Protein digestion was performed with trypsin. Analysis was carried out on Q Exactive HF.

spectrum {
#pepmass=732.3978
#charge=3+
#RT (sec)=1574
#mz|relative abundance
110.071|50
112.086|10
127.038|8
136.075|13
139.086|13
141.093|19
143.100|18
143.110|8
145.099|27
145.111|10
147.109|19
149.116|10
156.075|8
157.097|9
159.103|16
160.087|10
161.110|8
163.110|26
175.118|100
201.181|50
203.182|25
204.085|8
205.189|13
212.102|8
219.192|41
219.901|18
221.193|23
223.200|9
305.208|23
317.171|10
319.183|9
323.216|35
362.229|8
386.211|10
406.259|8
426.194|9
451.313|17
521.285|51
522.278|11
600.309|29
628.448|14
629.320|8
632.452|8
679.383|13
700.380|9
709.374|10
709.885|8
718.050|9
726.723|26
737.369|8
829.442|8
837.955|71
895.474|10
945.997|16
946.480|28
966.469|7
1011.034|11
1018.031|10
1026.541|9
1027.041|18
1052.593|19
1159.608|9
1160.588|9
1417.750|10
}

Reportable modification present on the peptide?
Yes. Reportable: an iTRAQ 8-plex tag on the N-terminus.

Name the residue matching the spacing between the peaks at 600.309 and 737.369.
The residue matching the gap of 137.060 is histidine (H), residue mass 137.059.

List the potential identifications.
[+304.2054]-TDTRPIQLQTHPNVDR, probability 99%

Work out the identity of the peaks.
110.071: imm(H), 112.086: imm(R-NH3), 175.118: y1, 406.259: b1, 426.194: internal-PNVD, 521.285: b2, 600.309: y5, 679.383: b9++, 700.380: y12-H2O++, 709.374: y12++, 726.723: parent-NH3+++, 737.369: y6, 829.442: y14-NH3++, 837.955: y14++, 895.474: y15++, 966.469: y8, 1011.034: b15++, 1417.750: y12